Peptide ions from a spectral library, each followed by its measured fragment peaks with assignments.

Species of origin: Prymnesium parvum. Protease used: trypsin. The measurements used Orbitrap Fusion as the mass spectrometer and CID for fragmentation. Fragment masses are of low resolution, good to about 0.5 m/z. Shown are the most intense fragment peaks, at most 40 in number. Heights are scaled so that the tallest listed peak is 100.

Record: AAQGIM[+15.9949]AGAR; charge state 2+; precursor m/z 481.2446
143.1 5 b(2)
175.1 12 y(1)
176.0 4
243.2 4 a(3)
246.2 10 y(2)
271.2 18 b(3)
285.0 4
303.1 15 y(3)
328.2 15 b(4)
366.2 7
374.2 23 y(4)
375.2 4 y(4) M+1
401.2 7
401.8 15
410.4 100 y(8)++
413.2 6 a(5)
424.4 4
441.3 26 b(5)
442.2 8 b(5) M+1
445.7 10 y(9)++
446.3 9
463.2 5
463.7 5
472.3 35 prec-H2O++
472.8 53
473.4 13
521.3 42 y(5)
522.2 11 y(5) M+1
588.2 17 b(6)
634.4 18 y(6)
635.2 5
635.6 4
659.3 8 b(7)
691.4 69 y(7)
692.3 35 y(7) M+1
716.2 4 b(8)
716.5 4
787.4 7 b(9)
819.4 7 y(8)
833.5 17
Estimated confidence: 99%

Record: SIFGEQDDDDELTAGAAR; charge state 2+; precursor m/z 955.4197
430.2 16
445.4 14 y(5)
466.1 15
502.1 14
521.3 29
546.0 14
546.4 38 y(6)
685.3 46
774.9 20
782.2 15 y(15)++
788.5 21 y(8)
815.3 25
816.1 14
825.4 21
855.3 83 y(16)++
861.0 14
861.8 29
900.4 14
910.6 27
917.8 15
925.2 21
936.9 22
937.4 100
940.8 18
946.5 62 prec-H2O++
965.9 15
995.3 18
1018.5 14 y(10)
1066.3 15
1074.9 15
1096.8 18
1248.7 15 y(12)
1312.5 14
1356.7 14
1376.6 19 y(13)
1389.6 31
1467.5 30
1505.6 25 y(14)
1562.6 14 y(15)
1674.6 15
Estimated confidence: 99%